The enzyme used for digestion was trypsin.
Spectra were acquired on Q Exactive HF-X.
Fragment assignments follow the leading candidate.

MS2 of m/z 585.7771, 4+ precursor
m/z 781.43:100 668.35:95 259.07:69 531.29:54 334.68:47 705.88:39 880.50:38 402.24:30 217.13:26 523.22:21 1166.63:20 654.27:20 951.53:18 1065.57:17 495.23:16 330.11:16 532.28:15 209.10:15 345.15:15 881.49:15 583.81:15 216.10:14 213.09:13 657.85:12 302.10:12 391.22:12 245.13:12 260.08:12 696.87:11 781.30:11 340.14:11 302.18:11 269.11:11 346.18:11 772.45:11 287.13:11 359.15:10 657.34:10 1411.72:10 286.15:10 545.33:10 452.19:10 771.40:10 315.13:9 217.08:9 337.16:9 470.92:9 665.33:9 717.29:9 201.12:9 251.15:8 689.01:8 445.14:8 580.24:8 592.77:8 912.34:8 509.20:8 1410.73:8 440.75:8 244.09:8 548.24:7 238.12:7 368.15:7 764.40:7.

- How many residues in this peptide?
  20 residues long.

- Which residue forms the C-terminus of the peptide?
  Arginine, symbol R.

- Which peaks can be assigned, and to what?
  402.24 y_3 +VQR
531.29 y_4 +E
668.35 y_5 +H
334.68 y_5²⁺
781.43 y_6 +I
391.22 y_6²⁺
880.50 y_7 +V
440.75 y_7²⁺
951.53 y_8 +A
1065.57 y_9 +N
1166.63 y_10 +T
583.81 y_10²⁺
657.34 y_11²⁺ +F
1410.73 y_12 +P
705.88 y_12²⁺
470.92 y_12³⁺
771.40 y_13²⁺ +M
286.15 y_2-NH3
764.40 y_6-NH3
696.87 y_12-H2O²⁺
259.07 b_2-H2O
330.11 b_3-H2O
445.14 b_4-H2O
781.30 b_7-H2O
912.34 b_8-H2O
244.09 internal DQ
245.13 internal PF
251.15 internal IH
315.13 internal ADQ
337.16 internal QAH
452.19 internal DQAH

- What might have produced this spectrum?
  EM[Oxidation]ADQAHMPFTNAVIHEVQR
Assignment confidence: very strong, 99%

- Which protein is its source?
  Cytochrome P450 2D3 (Cyp2d3, P12938), residues 349 to 368.

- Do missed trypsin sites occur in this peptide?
  None were missed.

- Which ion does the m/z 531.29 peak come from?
  m/z 531.29 is assigned as y_4, that is, the last 4 residues (EVQR), charge 1+.

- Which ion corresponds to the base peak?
  You are looking at y_6 at m/z 781.43, which corresponds to the last 6 residues (IHEVQR), charge 1+.